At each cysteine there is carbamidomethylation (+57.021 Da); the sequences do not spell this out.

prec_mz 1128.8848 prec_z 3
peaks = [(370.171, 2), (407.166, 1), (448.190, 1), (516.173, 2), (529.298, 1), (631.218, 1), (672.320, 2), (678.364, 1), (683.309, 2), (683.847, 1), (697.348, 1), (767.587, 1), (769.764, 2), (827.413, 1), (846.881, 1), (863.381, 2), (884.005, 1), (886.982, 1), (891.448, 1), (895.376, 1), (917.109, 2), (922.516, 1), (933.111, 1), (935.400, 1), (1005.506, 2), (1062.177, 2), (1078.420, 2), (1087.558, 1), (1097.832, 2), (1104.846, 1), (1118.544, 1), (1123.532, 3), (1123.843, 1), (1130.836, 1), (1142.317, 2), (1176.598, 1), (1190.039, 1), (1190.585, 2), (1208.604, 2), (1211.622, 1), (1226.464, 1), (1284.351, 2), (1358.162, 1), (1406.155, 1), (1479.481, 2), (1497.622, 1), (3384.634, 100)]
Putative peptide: ISQIDDPHVGPAYIFGPDSNSGQVAQYHFPK, 0.60
Precursor neutral mass: 3383.633 Da
Marked peaks: parent 3384.634 | y(22)^2+ 1190.585 | y(29)^3+ 1062.177 | b(6) 672.320 | b(9) 1005.506 | b(13)^2+ 697.348 | b(15)^2+ 827.413 | b(23)-NH3^2+ 1190.039 | y(26)-NH3^2+ 1406.155

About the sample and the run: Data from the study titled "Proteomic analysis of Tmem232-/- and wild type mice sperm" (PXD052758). Source organism: Mus musculus. Conditions of this sample: material: sperm from caudal epididymis; time: 8 weeks old; multiplexed genotypes: Tmem232 knockout and wild type. The enzyme used for digestion was trypsin. Mass spectrometer: timsTOF Pro. Note that fragments of known charge are reported as if singly charged.